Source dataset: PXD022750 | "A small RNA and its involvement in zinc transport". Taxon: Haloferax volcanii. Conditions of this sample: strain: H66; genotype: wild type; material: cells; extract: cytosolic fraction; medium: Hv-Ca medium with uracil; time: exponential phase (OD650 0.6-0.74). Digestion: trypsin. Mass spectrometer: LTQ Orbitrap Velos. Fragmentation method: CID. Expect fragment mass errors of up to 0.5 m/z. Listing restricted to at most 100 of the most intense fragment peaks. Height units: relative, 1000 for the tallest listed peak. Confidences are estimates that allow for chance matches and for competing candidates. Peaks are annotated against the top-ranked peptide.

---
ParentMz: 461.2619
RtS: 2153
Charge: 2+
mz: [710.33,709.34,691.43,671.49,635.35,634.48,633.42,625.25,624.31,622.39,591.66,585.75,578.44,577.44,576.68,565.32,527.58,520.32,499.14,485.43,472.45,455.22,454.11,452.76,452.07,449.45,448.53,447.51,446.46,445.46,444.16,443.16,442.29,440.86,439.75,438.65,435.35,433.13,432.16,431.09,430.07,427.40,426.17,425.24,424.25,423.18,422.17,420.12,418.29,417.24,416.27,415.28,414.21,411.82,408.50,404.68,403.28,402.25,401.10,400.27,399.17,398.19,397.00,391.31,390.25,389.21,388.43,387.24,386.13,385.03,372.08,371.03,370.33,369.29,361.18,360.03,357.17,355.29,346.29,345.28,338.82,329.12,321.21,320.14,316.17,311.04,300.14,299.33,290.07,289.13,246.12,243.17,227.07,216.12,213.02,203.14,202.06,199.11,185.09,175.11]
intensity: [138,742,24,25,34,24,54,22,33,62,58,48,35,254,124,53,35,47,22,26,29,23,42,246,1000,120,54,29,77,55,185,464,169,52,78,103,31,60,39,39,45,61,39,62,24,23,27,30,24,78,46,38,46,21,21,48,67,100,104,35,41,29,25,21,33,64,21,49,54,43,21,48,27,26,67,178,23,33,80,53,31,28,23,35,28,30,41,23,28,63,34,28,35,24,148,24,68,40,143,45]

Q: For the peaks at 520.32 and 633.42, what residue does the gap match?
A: The gap equals 113.10 and corresponds to leucine or isoleucine (L/I), which has a residue mass of 113.08.

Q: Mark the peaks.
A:
* 175.11 = y(1) +R
* 289.13 = y(3) +GG
* 565.32 = y(5) +YL
* 709.34 = y(7) +SG
* 213.02 = b(2) +VL
* 300.14 = b(3) +S
* 357.17 = b(4) +G
* 520.32 = b(5) +Y
* 633.42 = b(6) +L
* 346.29 = y(7)-18(2+)
* 185.09 = a(2)
* 452.07 = p-18(2+)
* 634.48 = b(6) 13C
* 710.33 = y(7) 13C

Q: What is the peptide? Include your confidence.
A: VLSGYLGGR
ID confidence: near certain, 99%

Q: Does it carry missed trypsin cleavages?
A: Zero.

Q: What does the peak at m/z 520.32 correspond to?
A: m/z 520.32, ion b(5), the first 5 residues (VLSGY), charge 1+.

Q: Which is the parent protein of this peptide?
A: Cation:proton antiporter (JK351_06310, A0A8T5BYU0), residues 310 to 318 (not unique: other genes encoding it, 1).